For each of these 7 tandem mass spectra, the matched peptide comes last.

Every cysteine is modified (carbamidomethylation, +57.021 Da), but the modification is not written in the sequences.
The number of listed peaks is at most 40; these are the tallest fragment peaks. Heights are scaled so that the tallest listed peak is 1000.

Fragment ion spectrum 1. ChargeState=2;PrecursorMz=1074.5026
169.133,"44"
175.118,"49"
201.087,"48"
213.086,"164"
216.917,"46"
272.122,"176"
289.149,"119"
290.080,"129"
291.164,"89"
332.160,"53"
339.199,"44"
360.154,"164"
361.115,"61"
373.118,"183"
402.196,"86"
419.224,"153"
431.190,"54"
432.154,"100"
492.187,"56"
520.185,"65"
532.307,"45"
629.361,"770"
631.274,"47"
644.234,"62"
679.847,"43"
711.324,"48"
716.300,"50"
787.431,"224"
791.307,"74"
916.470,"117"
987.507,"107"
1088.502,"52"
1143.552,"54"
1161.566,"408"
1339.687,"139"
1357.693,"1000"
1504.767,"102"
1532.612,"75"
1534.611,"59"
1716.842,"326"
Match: AAECPDFPVSSAEGTPIQGSK [99%]
Error: +3.0 ppm
Intensity explained: 86%
Cleavages seen: 12 of 20
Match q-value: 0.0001
Peaks accounted for:
291.164: y3
419.224: y4
532.307: y5
629.361: y6
787.431: y8
916.470: y9
987.507: y10
1161.566: y12
1357.693: y14
1504.767: y15
1716.842: y17
272.122: b3
432.154: b4
644.234: b6
791.307: b7
402.196: y4-17
1143.552: y12-18
1339.687: y14-18
201.087: internal AE
213.086: internal PD
290.080: internal EC
339.199: internal PIQ
360.154: internal PDF
361.115: internal AEC
373.118: internal CPD
520.185: internal CPDF

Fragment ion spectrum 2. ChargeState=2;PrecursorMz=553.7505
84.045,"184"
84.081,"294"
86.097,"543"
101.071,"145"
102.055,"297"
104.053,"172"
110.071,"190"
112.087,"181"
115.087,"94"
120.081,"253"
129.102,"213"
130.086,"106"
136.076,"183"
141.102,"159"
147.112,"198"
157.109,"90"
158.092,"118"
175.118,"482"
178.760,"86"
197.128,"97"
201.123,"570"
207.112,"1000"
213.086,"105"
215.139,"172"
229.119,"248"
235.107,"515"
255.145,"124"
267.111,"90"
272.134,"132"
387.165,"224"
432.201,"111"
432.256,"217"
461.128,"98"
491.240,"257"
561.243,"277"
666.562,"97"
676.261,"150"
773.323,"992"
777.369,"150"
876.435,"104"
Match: SFVPDECPR [99%]
Error: +0.2 ppm
Intensity explained: 52%
Cleavages seen: 5 of 8
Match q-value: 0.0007
Peaks accounted for:
175.118: y1
432.201: y3
561.243: y4
773.323: y6
387.165: y6(2+)
235.107: b2
157.109: y1-18
158.092: y1-17
255.145: y2-17
207.112: a2
197.128: internal VP
213.086: internal PD
84.045: imm E-18
102.055: imm E
112.087: imm R-17
120.081: imm F

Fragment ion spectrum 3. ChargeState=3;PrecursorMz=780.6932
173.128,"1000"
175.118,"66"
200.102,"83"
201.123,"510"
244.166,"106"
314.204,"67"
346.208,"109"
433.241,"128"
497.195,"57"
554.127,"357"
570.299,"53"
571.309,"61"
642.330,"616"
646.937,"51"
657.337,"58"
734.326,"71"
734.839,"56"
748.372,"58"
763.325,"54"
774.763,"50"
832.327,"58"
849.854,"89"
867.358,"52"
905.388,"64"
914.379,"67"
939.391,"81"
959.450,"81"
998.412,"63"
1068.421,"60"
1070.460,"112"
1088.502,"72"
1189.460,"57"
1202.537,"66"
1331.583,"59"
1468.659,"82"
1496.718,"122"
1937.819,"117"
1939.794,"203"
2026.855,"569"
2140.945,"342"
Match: TVIAQECAHQNESNTSHSAQK [99%]
Error: +0.7 ppm
Intensity explained: 57%
Cleavages seen: 13 of 20
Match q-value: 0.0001
Peaks accounted for:
346.208: y3
433.241: y4
570.299: y5
657.337: y6
959.450: y9
1088.502: y10
1202.537: y11
734.326: y13(2+)
849.854: y15(2+)
914.379: y16(2+)
2026.855: y18
1070.460: y19(2+)
201.123: b2
314.204: b3
1468.659: b13
734.839: b13(2+)
905.388: y16-18(2+)
1937.819: y17-18
173.128: a2
200.102: internal AQ

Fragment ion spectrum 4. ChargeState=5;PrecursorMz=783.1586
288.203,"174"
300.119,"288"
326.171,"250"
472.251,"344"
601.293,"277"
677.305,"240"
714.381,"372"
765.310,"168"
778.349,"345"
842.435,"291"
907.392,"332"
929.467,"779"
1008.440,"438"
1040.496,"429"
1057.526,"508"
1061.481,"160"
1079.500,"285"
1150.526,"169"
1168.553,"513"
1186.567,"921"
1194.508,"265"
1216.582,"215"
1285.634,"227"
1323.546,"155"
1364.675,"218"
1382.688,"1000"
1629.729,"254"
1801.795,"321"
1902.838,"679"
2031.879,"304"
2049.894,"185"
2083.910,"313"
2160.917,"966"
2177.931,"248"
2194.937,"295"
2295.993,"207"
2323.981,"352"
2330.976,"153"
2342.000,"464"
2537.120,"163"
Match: STEETGDARPETAVDHEHMTATYPVEQSQLETHSK [90%]
Error: +0.4 ppm
Intensity explained: 47%
Cleavages seen: 10 of 34
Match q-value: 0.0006
Peaks accounted for:
472.251: y4
601.293: y5
714.381: y6
842.435: y7
929.467: y8
1057.526: y9
1186.567: y10
1285.634: y11
1382.688: y12
2194.937: b20
1040.496: y9-17
1168.553: y10-18
1364.675: y12-18
300.119: b3-18
326.171: internal PVE

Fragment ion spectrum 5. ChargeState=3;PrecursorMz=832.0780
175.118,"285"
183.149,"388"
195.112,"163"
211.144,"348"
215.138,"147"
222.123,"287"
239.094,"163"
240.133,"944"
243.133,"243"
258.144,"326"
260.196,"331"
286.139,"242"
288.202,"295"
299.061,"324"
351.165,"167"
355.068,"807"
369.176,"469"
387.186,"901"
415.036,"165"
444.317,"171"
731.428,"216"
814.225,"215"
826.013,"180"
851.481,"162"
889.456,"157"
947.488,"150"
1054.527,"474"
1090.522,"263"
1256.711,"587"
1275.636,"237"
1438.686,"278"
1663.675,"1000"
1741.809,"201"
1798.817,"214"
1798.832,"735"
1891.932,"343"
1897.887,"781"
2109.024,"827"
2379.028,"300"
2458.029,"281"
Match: EKEPIVGSTDYGKDEDSAEALLK [99%]
Error: -0.0 ppm
Intensity explained: 48%
Cleavages seen: 11 of 22
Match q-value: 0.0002
Peaks accounted for:
260.196: y2
444.317: y4
731.428: y7
1090.522: y10
1275.636: y12
1438.686: y13
1741.809: y16
1798.832: y17
1897.887: y18
1054.527: y20(2+)
258.144: b2
387.186: b3
240.133: b2-18
369.176: b3-18
183.149: internal PI-28
211.144: internal PI

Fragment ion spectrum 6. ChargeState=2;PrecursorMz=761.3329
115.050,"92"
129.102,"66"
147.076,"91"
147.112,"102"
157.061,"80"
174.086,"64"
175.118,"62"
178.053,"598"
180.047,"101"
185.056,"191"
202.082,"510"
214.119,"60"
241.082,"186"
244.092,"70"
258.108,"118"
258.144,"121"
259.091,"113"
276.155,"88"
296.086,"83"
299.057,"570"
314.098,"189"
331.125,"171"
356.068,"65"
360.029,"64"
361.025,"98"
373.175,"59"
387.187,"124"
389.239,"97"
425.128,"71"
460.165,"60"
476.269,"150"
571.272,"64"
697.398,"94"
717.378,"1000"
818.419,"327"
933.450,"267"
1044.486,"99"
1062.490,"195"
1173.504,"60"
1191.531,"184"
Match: SNEEEDTPGSSLEK [99%]
Error: +2.2 ppm
Intensity explained: 63%
Cleavages seen: 10 of 13
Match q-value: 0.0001
Peaks accounted for:
147.112: y1
276.155: y2
389.239: y3
476.269: y4
717.378: y7
818.419: y8
933.450: y9
1062.490: y10
1191.531: y11
202.082: b2
331.125: b3
460.165: b4
129.102: y1-18
258.144: y2-18
1044.486: y10-18
185.056: b2-17
314.098: b3-17
174.086: a2
241.082: internal EE-18
244.092: internal NE
259.091: internal EE
571.272: internal PGSSLE

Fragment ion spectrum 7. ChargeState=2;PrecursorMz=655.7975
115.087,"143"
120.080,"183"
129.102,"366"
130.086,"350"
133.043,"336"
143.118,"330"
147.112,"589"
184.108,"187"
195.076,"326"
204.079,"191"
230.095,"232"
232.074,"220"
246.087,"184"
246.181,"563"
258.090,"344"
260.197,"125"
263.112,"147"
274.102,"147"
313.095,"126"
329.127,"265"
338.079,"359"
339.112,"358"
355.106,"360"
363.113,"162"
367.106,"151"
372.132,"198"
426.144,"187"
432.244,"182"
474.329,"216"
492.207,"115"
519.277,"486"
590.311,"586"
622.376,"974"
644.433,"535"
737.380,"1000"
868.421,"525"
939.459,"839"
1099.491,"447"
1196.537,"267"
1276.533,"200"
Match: NPCAMFASGEVK [99%]
Error: +0.7 ppm
Intensity explained: 71%
Cleavages seen: 10 of 11
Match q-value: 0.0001
Peaks accounted for:
147.112: y1
246.181: y2
432.244: y4
519.277: y5
590.311: y6
737.380: y7
868.421: y8
939.459: y9
1099.491: y10
1196.537: y11
372.132: b3
129.102: y1-18
130.086: y1-17
195.076: b2-17
355.106: b3-17
426.144: b4-17
184.108: a2
204.079: internal CA-28
230.095: internal PC-28
232.074: internal CA
258.090: internal PC
274.102: internal SGE
329.127: internal PCA
363.113: internal CAM
120.080: imm F
133.043: imm C(cam)

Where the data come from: The sample was taken from Rattus norvegicus. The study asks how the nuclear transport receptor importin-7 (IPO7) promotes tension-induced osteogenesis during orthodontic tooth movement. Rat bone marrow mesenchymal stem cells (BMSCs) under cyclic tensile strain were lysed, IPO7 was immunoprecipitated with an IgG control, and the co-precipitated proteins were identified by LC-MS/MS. The peptides come from proteins digested with trypsin. Mass spectrometer: Q Exactive. Processing: isotope clusters collapsed and converted to charge 1; other peaks left as measured.